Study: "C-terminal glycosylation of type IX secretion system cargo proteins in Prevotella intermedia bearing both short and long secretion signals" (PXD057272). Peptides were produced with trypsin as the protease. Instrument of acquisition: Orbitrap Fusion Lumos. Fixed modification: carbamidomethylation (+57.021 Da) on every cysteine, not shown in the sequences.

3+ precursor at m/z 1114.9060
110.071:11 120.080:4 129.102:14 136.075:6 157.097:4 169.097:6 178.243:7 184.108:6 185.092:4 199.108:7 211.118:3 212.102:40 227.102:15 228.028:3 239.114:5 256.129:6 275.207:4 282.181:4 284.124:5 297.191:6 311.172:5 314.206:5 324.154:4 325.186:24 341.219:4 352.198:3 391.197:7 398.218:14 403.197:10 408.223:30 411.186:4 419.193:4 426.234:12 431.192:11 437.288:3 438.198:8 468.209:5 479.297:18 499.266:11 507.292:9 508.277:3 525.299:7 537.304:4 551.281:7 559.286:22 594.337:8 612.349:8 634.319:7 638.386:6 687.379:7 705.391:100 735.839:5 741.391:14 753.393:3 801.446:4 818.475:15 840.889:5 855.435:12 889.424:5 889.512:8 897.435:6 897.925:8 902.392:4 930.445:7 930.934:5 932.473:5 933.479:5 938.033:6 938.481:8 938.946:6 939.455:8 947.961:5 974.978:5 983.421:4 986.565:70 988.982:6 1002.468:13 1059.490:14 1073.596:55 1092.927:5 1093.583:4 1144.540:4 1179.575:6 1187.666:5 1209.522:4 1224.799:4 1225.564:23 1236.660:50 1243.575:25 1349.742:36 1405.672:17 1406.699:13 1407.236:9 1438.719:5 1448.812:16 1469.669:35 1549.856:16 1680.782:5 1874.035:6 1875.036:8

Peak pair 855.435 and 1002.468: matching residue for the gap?
The gap comes to 147.033. The residue that fits is methionine (M) with oxidation, residue mass 147.035.

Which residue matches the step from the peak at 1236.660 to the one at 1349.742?
The spacing comes out at 113.082. That corresponds to leucine or isoleucine (L/I), residue mass 113.084.

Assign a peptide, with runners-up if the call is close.
1) FLHTLENM[+15.9949]GPSPEPNLTVLYSPALPEGFKK [very strong, 99%]

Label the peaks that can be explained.
imm(H) 110.071; imm(F) 120.080; y1-H2O 129.102; imm(Y) 136.075; int. PS-CO 157.097; int. PA 169.097; int. PN-CO 184.108; int. PS 185.092; int. PE-CO 199.108; int. HT-CO 211.118; int. PN 212.102; int. PE 227.102; int. HT 239.114; int. SPA 256.129; y2 275.207; int. PAL 282.181; int. PEG 284.124; int. LTV 314.206; int. PEP 324.154; int. PNL 325.186; int. LHT 352.198; b3 398.218; int. PSPE 411.186; int. YSPA 419.193; int. PNLT 426.234; int. PEGF 431.192; int. PEPN 438.198; y4 479.297; b4 499.266; int. PALPE 508.277; int. PNLTV 525.299; y10²⁺ 537.304; int. PEPNL 551.281; int. PEGFK 559.286; b5-H2O 594.337; b5 612.349; int. PNLTVL 638.386; y6-H2O 687.379; y6 705.391; b6 741.391; y7-NH3 801.446; y7 818.475; b15²⁺ 840.889; b7 855.435; y8 889.512; b16²⁺ 897.435; b17-H2O²⁺ 938.946; b17-H2O²⁺ 13C 939.455; b17²⁺ 947.961; y9 986.565; b18-NH3²⁺ 988.982; b8 1002.468; b9 1059.490; y10 1073.596; b11-CH4SO 1179.575; b11-H2O 1225.564; y11 1236.660; b11 1243.575; y12 1349.742; b13-CH4SO 1405.672; y13 1448.812; b13 1469.669; y14 1549.856; y17 1874.035; y17 13C 1875.036